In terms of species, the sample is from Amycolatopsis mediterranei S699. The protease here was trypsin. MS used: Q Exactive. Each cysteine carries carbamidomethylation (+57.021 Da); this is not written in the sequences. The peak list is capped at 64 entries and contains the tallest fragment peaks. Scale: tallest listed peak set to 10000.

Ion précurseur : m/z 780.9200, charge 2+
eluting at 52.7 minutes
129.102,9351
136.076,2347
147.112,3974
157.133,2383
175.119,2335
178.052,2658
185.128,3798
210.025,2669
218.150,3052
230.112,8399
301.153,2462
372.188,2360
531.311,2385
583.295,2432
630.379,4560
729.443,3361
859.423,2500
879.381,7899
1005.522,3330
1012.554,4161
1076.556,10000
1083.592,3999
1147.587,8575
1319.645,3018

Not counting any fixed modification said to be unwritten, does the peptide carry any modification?
Yes. Mods: oxidation on M8.

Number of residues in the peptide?
Length: 15 residues.

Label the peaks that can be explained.
y1	147.112
y2	218.150
y5	531.311
y6	630.379
y7	729.443
y9	1005.522
y10	1076.556
y11	1147.587
b2	185.128
y1-18	129.102
y11-64	1083.592
a2	157.133
internal TQ	230.112
internal ATQA	372.188

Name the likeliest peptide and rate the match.
IATQAAEM(+15.99)VVELAAK (99%)

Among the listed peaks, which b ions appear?
b2.

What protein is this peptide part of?
2-isopropylmalate synthase (leuA, A0A9R0P722), residues 151 to 165.

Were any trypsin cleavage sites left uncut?
None present.